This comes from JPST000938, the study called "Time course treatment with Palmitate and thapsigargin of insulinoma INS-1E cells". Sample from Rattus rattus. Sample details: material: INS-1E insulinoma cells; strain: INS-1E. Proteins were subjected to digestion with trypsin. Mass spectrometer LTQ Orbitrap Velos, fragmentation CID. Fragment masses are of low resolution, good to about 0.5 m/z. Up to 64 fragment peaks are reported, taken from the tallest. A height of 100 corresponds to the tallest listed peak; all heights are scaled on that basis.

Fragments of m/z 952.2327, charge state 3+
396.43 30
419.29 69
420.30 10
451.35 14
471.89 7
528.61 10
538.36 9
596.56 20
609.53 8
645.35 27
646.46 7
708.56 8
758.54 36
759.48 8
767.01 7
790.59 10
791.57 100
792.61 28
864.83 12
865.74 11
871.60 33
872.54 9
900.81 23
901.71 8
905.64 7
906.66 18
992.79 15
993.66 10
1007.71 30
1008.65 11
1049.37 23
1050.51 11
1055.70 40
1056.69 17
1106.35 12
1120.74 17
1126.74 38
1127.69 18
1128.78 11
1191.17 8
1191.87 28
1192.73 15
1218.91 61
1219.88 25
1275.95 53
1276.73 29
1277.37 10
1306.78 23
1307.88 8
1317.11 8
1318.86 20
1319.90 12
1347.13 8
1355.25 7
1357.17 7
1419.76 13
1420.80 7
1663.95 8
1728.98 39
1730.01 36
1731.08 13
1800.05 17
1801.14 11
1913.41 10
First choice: (+304.21)-NPEILAIAPVLLDALTDPSRK(+304.21), 0.99
Error: -0.9 ppm | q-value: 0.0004 | Stretches of unproven order: P2-E3, P9-V10, P18-R20
Peaks accounted for: 396.43 y4^2, 419.29 b1, 420.30 b1 isotope, 451.35 y1, 471.89 b6^2, 528.61 b7^2, 596.56 y8^2, 645.35 b3, 646.46 b3 isotope, 758.54 b4, 759.48 b4 isotope, 767.01 y11^2, 791.57 y4, 792.61 y4 isotope, 871.60 b5, 872.54 b5 isotope, 900.81 y14^2, 906.66 y5, 992.79 y16^2, 1007.71 y6, 1008.65 y6 isotope, 1049.37 y17^2, 1055.70 b7, 1056.69 b7 isotope, 1120.74 y7, 1126.74 b8, 1127.69 b8 isotope, 1191.87 y8, 1192.73 y8 isotope, 1218.91 y20^2, 1306.78 y9, 1307.88 y9 isotope, 1419.76 y10, 1420.80 y10 isotope, 1663.95 b13, 1728.98 y13, 1730.01 y13 isotope, 1800.05 y14, 1801.14 y14 isotope